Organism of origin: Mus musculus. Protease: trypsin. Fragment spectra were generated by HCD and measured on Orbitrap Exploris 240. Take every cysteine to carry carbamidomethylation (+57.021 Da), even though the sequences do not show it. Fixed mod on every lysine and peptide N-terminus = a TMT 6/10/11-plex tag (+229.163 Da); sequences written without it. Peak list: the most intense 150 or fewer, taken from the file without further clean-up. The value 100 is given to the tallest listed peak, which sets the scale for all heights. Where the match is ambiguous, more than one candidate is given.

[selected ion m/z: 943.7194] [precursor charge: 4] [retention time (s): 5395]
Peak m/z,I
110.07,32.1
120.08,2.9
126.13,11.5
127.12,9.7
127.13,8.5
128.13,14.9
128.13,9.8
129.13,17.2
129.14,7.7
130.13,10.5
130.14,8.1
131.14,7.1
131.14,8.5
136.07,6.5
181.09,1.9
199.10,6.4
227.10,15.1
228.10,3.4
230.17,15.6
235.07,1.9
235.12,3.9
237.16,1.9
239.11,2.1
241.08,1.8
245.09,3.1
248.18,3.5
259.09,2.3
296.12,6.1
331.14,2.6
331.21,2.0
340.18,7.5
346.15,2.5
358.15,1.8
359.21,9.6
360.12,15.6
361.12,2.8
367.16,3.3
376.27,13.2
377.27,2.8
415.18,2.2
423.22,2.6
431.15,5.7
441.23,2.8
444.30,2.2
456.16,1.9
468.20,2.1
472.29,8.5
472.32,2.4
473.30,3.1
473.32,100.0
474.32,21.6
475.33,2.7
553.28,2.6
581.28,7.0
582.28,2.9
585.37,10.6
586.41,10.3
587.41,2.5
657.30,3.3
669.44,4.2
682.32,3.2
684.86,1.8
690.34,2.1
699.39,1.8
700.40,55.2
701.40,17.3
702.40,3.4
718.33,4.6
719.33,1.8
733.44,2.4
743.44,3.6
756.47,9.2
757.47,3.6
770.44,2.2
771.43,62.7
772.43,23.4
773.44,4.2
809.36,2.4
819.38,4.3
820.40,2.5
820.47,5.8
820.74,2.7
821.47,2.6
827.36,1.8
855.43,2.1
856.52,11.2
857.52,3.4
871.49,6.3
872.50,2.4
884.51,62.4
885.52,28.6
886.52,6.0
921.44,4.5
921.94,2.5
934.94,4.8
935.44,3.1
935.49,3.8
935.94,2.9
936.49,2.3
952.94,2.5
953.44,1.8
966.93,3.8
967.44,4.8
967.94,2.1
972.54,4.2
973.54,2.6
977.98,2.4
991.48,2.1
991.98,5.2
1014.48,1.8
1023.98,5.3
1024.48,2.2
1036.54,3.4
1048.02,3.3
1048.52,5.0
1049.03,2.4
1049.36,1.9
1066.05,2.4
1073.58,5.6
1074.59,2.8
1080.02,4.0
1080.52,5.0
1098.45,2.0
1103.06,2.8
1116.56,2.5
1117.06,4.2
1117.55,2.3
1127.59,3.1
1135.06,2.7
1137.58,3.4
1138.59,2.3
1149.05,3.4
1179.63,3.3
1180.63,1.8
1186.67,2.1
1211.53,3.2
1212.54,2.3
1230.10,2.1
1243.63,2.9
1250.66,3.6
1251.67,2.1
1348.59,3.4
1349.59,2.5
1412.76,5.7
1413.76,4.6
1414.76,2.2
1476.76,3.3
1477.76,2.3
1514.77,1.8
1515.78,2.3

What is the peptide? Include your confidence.
ELLDALPM[+15.9949]DAYTHGCILHPELTTDSM[+15.9949]IPK - firm, 99%

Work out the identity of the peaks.
imm H = 110.07 | reporter ion = 126.13 | reporter ion = 127.12 | reporter ion = 127.13 | reporter ion = 128.13 | reporter ion = 128.13 | reporter ion = 129.13 | reporter ion = 129.14 | reporter ion = 130.13 | reporter ion = 130.14 | reporter ion = 131.14 | reporter ion = 131.14 | imm Y = 136.07 | int PE-CO = 199.10 | int PE = 227.10 | int PE isotope = 228.10 | cleaved tag = 230.17 | int SM[+15.9949] = 235.07 | int HP = 235.12 | y2²⁺ = 237.16 | int TH = 239.11 | int PM[+15.9949] = 245.09 | int GCI = 331.14 | a1 = 331.21 | int PEL = 340.18 | b1 = 359.21 | int PM[+15.9949]D = 360.12 | int PM[+15.9949]D isotope = 361.12 | y1 = 376.27 | y1 isotope = 377.27 | int PM[+15.9949]DA = 431.15 | int PELT = 441.23 | a2 = 444.30 | int THGC = 456.16 | int HGCI = 468.20 | b2 = 472.29 | b2 isotope = 473.30 | y2 = 473.32 | y2 isotope = 474.32 | y2 2nd isotope = 475.33 | b3 = 585.37 | y3 = 586.41 | y3 isotope = 587.41 | int PELTTD = 657.30 | y4-CH4SO = 669.44 | b4 = 700.40 | b4 isotope = 701.40 | b4 2nd isotope = 702.40 | y4 = 733.44 | a5 = 743.44 | y5-CH4SO = 756.47 | y5-CH4SO isotope = 757.47 | b5 = 771.43 | b5 isotope = 772.43 | b5 2nd isotope = 773.44 | y5 = 820.47 | y5 isotope = 821.47 | a6 = 856.52 | a6 isotope = 857.52 | y6-CH4SO = 871.49 | y6-CH4SO isotope = 872.50 | b6 = 884.51 | b6 isotope = 885.52 | b6 2nd isotope = 886.52 | y6 = 935.49 | y6 isotope = 936.49 | b15²⁺ = 966.93 | b15²⁺ isotope = 967.44 | b15²⁺ 2nd isotope = 967.94 | y7-CH4SO = 972.54 | y7-CH4SO isotope = 973.54 | b16-H2O²⁺ = 1014.48 | y7 = 1036.54 | y8-CH4SO = 1073.58 | y8-CH4SO isotope = 1074.59 | b17²⁺ = 1080.02 | b17²⁺ isotope = 1080.52 | y8 = 1137.58 | y8 isotope = 1138.59 | b9-CH4SO = 1179.63 | b9-CH4SO isotope = 1180.63 | y9-CH4SO = 1186.67 | b9 = 1243.63 | y9 = 1250.66 | y9 isotope = 1251.67 | y11-CH4SO = 1412.76 | y11-CH4SO isotope = 1413.76 | y11-CH4SO 2nd isotope = 1414.76 | y11 = 1476.76 | y11 isotope = 1477.76 | b12-CH4SO = 1514.77 | b12-CH4SO isotope = 1515.78

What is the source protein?
Ganglioside-induced differentiation-associated protein 1-like 1 (Gdap1l1, Q8VE33), residues 150 to 178.

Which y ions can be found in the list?
y1, y2, y3, y4, y5, y6, y7, y8, y9 and y11.

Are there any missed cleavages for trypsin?
None present.

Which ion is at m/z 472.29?
The peak at m/z 472.29 is b2: the first 2 residues (EL), charge 1+.